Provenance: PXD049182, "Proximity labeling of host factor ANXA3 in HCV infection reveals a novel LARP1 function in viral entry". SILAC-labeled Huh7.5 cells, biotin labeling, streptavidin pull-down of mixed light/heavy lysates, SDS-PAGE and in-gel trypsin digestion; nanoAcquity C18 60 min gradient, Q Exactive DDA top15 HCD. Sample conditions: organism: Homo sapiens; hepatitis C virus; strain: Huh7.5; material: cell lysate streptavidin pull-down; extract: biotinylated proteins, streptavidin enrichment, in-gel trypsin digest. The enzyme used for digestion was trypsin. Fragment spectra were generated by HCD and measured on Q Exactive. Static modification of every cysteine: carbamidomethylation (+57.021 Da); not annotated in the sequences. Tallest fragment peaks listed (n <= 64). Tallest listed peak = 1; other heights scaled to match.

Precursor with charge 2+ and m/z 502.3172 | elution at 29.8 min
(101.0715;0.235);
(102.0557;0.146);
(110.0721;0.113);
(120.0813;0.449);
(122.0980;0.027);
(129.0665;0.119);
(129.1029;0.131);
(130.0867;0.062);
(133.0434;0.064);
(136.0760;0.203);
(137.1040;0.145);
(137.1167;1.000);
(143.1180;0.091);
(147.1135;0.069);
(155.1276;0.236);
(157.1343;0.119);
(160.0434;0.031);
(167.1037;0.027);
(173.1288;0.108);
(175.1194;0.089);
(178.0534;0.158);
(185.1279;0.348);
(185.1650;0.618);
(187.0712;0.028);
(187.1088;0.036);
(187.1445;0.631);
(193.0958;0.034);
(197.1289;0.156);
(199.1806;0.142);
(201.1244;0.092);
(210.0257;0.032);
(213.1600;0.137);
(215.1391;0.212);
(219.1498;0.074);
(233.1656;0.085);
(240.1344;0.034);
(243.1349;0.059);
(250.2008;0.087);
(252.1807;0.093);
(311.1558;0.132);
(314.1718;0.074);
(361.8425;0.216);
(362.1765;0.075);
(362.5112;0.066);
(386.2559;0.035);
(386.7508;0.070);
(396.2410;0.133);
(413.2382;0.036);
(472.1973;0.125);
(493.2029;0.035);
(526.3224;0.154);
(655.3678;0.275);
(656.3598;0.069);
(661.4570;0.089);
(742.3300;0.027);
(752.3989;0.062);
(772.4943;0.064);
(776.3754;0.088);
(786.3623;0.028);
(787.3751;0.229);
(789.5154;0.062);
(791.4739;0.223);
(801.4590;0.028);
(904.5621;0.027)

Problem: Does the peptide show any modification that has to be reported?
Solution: Yes. The peptide carries the following: a heavy SILAC label on K3 and a heavy SILAC label on R8.

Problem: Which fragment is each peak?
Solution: 185.1650 (a(2)); 185.1279 (y(1)); 655.3678 (y(5)); 791.4739 (y(6)); 526.3224 (y(4)); 102.0557 (Imm-E); 213.1600 (b(2)); 396.2410 (y(6)++); 314.1718 (y(2)); 413.2382 (y(3)); 904.5621 (y(7))

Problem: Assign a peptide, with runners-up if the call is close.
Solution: VLK(+8)EIVER(+10) (high, 99%)

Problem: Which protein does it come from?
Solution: Caprin-1 (CAPRIN1, Q14444, Homo sapiens), residues 232 to 239.

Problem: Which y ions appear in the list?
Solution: y1, y2, y3, y4, y5, y6 and y7.

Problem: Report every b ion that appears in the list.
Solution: b2.

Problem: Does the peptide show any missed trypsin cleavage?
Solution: No.